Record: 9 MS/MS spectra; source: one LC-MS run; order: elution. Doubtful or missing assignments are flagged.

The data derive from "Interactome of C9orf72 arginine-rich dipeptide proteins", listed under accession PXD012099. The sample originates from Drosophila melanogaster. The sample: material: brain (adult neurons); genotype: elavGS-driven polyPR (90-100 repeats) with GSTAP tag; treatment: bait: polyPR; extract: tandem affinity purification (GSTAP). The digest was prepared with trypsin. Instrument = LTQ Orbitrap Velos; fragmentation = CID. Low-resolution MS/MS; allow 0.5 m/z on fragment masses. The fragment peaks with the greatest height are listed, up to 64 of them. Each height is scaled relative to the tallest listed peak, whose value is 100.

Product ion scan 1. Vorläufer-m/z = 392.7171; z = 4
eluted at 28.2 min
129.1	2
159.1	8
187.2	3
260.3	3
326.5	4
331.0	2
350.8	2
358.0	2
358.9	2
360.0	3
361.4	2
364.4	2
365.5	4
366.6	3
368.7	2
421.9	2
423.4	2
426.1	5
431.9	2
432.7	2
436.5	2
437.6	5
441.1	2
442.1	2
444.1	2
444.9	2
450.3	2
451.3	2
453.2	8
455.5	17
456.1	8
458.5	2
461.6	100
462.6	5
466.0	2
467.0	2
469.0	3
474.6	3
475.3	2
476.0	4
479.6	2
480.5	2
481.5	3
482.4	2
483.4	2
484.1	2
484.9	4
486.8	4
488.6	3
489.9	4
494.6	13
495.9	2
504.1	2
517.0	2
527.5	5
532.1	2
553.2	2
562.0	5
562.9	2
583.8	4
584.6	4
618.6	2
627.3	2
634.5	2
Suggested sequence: SVNTLEKH(+57.02)NVELK (prob. 35%); or SVNTLEKHNVE(+57.02)LK (prob. 30%); or anything else (prob. 35%)
Peak identities (top candidate): {"y2 +LK": 260.3, "y10²⁺": 634.5, "y11³⁺ +N": 461.6, "y12³⁺ +V": 494.6, "b2 +SV": 187.2, "y11-H2O³⁺": 455.5}

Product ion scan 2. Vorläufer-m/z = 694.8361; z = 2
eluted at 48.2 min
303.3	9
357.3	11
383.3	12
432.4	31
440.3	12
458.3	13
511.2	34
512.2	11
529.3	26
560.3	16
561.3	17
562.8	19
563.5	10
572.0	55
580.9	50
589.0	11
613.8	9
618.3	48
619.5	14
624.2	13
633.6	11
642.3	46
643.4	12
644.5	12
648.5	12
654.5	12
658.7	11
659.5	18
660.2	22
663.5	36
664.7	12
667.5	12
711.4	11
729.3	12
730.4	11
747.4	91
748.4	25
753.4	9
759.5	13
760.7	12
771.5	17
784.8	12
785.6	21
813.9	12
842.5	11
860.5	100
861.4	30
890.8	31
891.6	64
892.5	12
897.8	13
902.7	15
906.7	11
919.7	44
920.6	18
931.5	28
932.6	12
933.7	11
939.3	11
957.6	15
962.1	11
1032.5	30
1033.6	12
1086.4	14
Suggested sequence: DIQTALEE(+57.02)EQR (prob. 70%); or anything else (prob. 30%)
Peak identities: {"y2 +QR": 303.3, "y3 +E": 432.4, "y4 +E(+57.02)": 618.3, "y5 +E": 747.4, "y6 +L": 860.5, "y7 +A": 931.5, "y8 +T": 1032.5, "y9²⁺ +Q": 580.9, "b3 +DIQ": 357.3, "b4 +T": 458.3, "b5 +A": 529.3, "b6 +L": 642.3, "b7 +E": 771.5, "b8 +E(+57.02)": 957.6, "y5-H2O": 729.3, "b4-H2O": 440.3, "b7-H2O": 753.4, "y4 M+1": 619.5, "b6 M+1": 643.4, "y5 M+1": 748.4, "y6 M+1": 861.4, "y7 M+1": 932.6, "y8 M+1": 1033.6}

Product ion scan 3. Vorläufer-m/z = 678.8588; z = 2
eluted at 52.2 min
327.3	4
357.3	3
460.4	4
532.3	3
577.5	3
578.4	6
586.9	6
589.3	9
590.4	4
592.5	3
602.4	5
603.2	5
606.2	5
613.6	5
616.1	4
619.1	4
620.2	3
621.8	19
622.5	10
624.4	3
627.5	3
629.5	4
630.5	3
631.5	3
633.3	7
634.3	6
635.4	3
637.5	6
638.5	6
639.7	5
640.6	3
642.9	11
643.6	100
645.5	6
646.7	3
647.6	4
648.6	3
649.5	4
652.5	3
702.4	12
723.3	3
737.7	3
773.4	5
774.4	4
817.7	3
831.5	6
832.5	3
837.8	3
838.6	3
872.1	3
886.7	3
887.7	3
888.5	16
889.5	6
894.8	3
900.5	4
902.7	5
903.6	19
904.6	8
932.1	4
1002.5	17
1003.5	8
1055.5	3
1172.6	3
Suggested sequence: LAGLNGELEE(+57.02)VR (prob. 60%); or LAGLNGELE(+57.02)EVR (prob. 10%); or anything else (prob. 30%)
Peak identities (top candidate): {"y3 +E(+57.02)VR": 460.4, "y4 +E": 589.3, "y5 +L": 702.4, "y6 +E": 831.5, "y7 +G": 888.5, "y8 +N": 1002.5, "y10 +GL": 1172.6, "y10²⁺": 586.9, "y11²⁺ +A": 622.5, "a4": 327.3, "y4 M+1": 590.4, "y6 M+1": 832.5, "y7 M+1": 889.5, "y8 M+1": 1003.5}

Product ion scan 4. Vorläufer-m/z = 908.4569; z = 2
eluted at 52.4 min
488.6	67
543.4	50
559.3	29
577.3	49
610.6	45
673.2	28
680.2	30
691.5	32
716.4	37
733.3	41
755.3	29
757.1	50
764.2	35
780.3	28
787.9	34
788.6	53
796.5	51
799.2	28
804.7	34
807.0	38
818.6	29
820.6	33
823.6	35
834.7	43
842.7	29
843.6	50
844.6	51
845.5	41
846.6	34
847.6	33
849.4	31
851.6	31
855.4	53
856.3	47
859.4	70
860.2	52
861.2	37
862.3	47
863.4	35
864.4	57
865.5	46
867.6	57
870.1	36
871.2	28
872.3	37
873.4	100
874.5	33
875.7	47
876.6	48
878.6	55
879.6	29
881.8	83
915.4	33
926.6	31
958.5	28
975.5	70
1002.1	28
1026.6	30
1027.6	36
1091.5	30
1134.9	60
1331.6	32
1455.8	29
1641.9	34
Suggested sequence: IQLLEEDLERSEE(+57.02)R (prob. 65%); or IQLLEEDLERSE(+57.02)ER (prob. 10%); or anything else (prob. 25%)
Peak identities (top candidate): {"y4": 577.3, "y5 +R": 733.3, "y6 +E": 862.3, "y7 +L": 975.5, "y7²⁺": 488.6, "y9²⁺ +ED": 610.6, "y12²⁺ +LLE": 787.9, "b12": 1455.8, "b13 +E(+57.02)": 1641.9, "y4-H2O": 559.3, "y7-NH3": 958.5}

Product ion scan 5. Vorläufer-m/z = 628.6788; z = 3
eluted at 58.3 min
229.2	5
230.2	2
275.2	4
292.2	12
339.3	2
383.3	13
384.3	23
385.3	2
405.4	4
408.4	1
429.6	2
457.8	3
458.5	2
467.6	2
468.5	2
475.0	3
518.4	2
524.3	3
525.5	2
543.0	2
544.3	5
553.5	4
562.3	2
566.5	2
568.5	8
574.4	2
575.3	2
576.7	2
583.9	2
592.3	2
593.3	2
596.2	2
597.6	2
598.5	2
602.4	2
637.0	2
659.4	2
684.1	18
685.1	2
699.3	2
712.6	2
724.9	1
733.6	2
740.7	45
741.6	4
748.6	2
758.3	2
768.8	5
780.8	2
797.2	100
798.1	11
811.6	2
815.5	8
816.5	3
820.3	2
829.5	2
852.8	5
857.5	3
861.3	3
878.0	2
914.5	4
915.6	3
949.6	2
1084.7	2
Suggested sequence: YQILNPAGIVGVDD(+57.02)PKK (prob. 40%); or YQILNPAGIVGVDDPK(+57.02)K (prob. 20%); or YQILNPAGIVGVD(+57.02)DPKK (prob. 10%); or anything else (prob. 30%)
Peak identities (top candidate): {"y4": 544.3, "y7 +GVD": 815.5, "y8 +V": 914.5, "y8²⁺": 457.8, "y13²⁺": 684.1, "y14²⁺ +L": 740.7, "y15²⁺ +I": 797.2, "b2 +YQ": 292.2, "b8": 857.5, "y16-H2O³⁺": 568.5, "y7 M+1": 816.5}

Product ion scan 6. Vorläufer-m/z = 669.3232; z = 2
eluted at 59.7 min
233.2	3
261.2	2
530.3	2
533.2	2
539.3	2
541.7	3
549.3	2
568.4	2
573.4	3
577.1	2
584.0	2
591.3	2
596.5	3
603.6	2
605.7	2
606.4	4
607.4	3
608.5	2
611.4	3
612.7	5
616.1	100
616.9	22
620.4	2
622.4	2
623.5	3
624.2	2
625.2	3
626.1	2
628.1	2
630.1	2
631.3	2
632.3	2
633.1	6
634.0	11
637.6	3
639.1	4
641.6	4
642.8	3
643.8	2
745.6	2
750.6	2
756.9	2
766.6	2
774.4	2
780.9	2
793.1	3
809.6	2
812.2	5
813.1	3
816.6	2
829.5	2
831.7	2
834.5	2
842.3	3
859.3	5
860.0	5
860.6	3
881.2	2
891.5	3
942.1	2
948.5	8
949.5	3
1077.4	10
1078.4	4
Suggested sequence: LFEGGWDE(+57.02)ISK (prob. 30%); or anything else (prob. 70%)
Peak identities: {"y4": 533.2, "y6 +WD": 834.5, "y7 +G": 891.5, "y8 +G": 948.5, "y9 +E": 1077.4, "b2 +LF": 261.2, "a2": 233.2, "y8 M+1": 949.5, "y9 M+1": 1078.4}

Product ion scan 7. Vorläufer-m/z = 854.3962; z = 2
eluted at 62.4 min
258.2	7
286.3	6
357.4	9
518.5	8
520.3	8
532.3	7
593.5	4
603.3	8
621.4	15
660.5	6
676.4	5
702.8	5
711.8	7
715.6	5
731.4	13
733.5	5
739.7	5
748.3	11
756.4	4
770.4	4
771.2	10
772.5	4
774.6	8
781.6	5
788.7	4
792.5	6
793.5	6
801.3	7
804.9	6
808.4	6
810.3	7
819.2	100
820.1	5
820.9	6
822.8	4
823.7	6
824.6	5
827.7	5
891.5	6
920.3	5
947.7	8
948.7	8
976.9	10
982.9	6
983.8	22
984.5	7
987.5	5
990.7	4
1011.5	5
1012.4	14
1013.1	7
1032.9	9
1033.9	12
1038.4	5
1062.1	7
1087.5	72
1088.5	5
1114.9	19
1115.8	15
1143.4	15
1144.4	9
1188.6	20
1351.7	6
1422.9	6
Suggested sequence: D(+57.02)LAYTPC(+57.02)VAQGWGGR (prob. 35%); or (+57.02)-DLAYTPC(+57.02)VAQGWGGR (prob. 35%); or anything else (prob. 30%)
Peak identities (top candidate): {"y5": 532.3, "y6 +Q": 660.5, "y7 +A": 731.4, "y10 +PC(+57.02)V": 1087.5, "y11 +T": 1188.6, "y12 +Y": 1351.7, "y12²⁺": 676.4, "y13 +A": 1422.9, "b2 +D(+57.02)L": 286.3, "b3 +A": 357.4, "b4 +Y": 520.3, "b5 +T": 621.4, "b5-H2O": 603.3, "a2": 258.2, "a5": 593.5, "y10 M+1": 1088.5}

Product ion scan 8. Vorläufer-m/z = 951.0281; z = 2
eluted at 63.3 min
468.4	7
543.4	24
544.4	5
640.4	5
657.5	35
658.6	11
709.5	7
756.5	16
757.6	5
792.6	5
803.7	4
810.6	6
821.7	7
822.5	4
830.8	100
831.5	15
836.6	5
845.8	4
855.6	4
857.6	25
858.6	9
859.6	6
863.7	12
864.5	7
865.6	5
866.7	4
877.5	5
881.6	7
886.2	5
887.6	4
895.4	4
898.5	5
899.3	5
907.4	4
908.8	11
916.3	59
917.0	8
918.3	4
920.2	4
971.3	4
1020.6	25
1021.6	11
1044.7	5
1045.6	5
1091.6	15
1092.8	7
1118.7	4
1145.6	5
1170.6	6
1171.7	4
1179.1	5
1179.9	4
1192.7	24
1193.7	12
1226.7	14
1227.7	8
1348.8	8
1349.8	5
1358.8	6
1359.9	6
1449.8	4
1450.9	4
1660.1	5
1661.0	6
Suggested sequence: (+57.02)-LAPITGVTAYTVNPGITR (prob. 90%)
PTMs: carbamidomethylation on the N-terminus
Residues whose order the peaks leave open: L1-A2, P3-I4, G6-V7, P14-R18
Peak identities: {"y5": 543.4, "y6 +N": 657.5, "y7 +V": 756.5, "y8 +T": 857.6, "y9 +Y": 1020.6, "y10 +A": 1091.6, "y11 +T": 1192.7, "y13 +GV": 1348.8, "y14 +T": 1449.8, "y16 +PI": 1660.1, "y16²⁺": 830.8, "b7": 709.5, "b8 +T": 810.6, "b9 +A": 881.6, "b10 +Y": 1044.7, "b11 +T": 1145.6, "b13 +VN": 1358.8, "y6-NH3": 640.4, "b8-H2O": 792.6, "b9-H2O": 863.7, "b12-H2O": 1226.7, "y5 M+1": 544.4, "y6 M+1": 658.6, "y7 M+1": 757.6, "y8 M+1": 858.6, "b9-H2O M+1": 864.5, "y9 M+1": 1021.6, "y10 M+1": 1092.8, "y11 M+1": 1193.7, "b12-H2O M+1": 1227.7, "y13 M+1": 1349.8, "b13 M+1": 1359.9, "y14 M+1": 1450.9, "y16 M+1": 1661.0}

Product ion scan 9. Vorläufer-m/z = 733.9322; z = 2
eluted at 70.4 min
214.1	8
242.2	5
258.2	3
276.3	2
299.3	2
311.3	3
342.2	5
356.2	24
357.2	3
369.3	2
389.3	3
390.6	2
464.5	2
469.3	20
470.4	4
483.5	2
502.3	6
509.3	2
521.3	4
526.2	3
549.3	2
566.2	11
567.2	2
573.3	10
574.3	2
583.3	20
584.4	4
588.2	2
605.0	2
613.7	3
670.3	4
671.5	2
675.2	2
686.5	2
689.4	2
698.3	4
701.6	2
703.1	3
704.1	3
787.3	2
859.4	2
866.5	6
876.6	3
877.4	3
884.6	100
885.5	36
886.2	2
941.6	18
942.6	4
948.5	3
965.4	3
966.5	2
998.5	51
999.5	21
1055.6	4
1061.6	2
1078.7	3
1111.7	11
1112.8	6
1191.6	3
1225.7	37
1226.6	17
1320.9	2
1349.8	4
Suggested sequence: (+57.02)-ALNLNPTLALIEK (prob. 50%); or anything else (prob. 50%)
Peak identities: {"y3 +IEK": 389.3, "y4 +L": 502.3, "y5 +A": 573.3, "y6 +L": 686.5, "y8 +PT": 884.6, "y9 +N": 998.5, "y10 +L": 1111.7, "y11 +N": 1225.7, "b2 +(+57.02)-AL": 242.2, "b3 +N": 356.2, "b4 +L": 469.3, "b5 +N": 583.3, "b9": 965.4, "b10 +L": 1078.7, "b11 +I": 1191.6, "y2-H2O": 258.2, "b5-NH3": 566.2, "b8-H2O": 876.6, "b9-NH3": 948.5, "b10-NH3": 1061.6, "a2": 214.1, "b3 M+1": 357.2, "b4 M+1": 470.4, "b5-NH3 M+1": 567.2, "y5 M+1": 574.3, "b5 M+1": 584.4, "y8 M+1": 885.5, "b9 M+1": 966.5, "y9 M+1": 999.5, "y10 M+1": 1112.8, "y11 M+1": 1226.6}